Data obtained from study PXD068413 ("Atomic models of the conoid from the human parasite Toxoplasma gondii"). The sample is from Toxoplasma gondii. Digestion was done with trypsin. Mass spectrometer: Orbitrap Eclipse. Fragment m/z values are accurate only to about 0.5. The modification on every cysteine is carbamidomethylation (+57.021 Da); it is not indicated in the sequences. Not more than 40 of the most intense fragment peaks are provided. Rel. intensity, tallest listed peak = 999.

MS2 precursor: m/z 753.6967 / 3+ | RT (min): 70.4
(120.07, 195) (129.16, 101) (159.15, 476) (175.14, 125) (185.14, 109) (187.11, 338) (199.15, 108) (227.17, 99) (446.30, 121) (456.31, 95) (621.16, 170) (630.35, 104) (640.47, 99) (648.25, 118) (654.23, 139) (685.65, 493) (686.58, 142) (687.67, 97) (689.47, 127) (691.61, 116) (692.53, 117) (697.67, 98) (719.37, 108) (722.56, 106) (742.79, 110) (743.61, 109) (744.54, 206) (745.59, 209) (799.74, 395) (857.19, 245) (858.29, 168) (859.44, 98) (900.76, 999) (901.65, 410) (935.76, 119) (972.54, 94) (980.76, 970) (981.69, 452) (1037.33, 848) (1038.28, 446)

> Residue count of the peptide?
Residue count: 19.

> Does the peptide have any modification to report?
No reportable modification.

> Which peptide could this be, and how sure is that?
SVLCSDLDERPELCEALPR, secure

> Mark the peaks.
175.14: y1+; 456.31: y4+; 745.59: y6+; 621.16: y10++; 685.65: y11++; 742.79: y12++; 799.74: y13++; 857.19: y14++; 900.76: y15++; 980.76: y16++; 654.23: y16+++; 1037.33: y17++; 187.11: b2+; 692.53: b12-H2O++; 159.15: a2+

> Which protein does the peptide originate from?
Uncharacterized protein (TGME49_294890, A0A125YHC1), residues 446 to 464.

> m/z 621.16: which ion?
m/z 621.16 represents y10++, namely the last 10 residues (RPELCEALPR), charge 2+.